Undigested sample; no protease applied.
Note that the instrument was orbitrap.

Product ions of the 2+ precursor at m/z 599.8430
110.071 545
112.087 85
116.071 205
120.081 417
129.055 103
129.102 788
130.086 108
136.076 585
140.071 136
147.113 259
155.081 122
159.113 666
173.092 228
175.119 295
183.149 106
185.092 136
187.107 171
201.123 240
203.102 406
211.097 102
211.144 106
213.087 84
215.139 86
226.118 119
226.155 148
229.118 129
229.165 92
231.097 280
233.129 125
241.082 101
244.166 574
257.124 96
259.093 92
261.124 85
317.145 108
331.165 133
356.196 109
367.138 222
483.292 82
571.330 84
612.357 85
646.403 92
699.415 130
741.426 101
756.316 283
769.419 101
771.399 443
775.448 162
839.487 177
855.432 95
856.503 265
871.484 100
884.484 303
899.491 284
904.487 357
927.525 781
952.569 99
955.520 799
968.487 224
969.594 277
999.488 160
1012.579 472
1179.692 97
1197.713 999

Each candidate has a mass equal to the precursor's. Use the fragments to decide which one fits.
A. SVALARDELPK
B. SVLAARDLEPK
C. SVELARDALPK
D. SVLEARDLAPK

SVLEARDLAPK (D). b and y ions matched to peaks: 5 for A, 6 for B, 7 for C and 9 for D.

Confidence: 99%
Peak assignments:
112.087  imm(R-NH3)
129.102  y1-H2O
130.086  y1-NH3
147.113  y1
159.113  a2
187.107  b2
226.155  y2-H2O
244.166  y2
699.415  y6
771.399  b7
884.484  b8
899.491  y8
927.525  a9
955.520  b9
1012.579  y9